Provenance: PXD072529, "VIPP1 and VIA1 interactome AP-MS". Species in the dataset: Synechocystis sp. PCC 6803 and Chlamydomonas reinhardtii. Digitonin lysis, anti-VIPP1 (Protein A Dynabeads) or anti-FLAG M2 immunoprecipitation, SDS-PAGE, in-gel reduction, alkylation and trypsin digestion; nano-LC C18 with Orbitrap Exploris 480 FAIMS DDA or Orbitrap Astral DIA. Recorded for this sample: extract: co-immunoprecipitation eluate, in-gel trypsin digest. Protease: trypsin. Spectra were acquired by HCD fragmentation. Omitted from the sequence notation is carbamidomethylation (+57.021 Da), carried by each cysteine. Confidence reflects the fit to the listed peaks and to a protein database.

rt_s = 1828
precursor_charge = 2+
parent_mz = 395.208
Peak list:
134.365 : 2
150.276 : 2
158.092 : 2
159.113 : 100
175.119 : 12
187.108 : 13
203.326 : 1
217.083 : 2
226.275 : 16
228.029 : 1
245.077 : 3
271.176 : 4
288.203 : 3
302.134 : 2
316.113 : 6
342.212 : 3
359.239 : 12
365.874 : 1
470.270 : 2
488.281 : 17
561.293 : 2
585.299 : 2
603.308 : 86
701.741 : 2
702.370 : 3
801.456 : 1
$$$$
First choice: SVDEALR, probability 98%
Bond coverage: 6 of 6 | Neutral mass: 788.401 Da | Order taken from the database: none
Assignments: 175.119 is y1 | 288.203 is y2 | 359.239 is y3 | 488.281 is y4 | 603.308 is y5 | 702.370 is y6 | 187.108 is b2 | 302.134 is b3 | 158.092 is y1-NH3 | 271.176 is y2-NH3 | 342.212 is y3-NH3 | 470.270 is y4-H2O | 585.299 is y5-H2O | 159.113 is a2 | 217.083 is int(DE-CO) | 245.077 is int(DE) | 316.113 is int(DEA)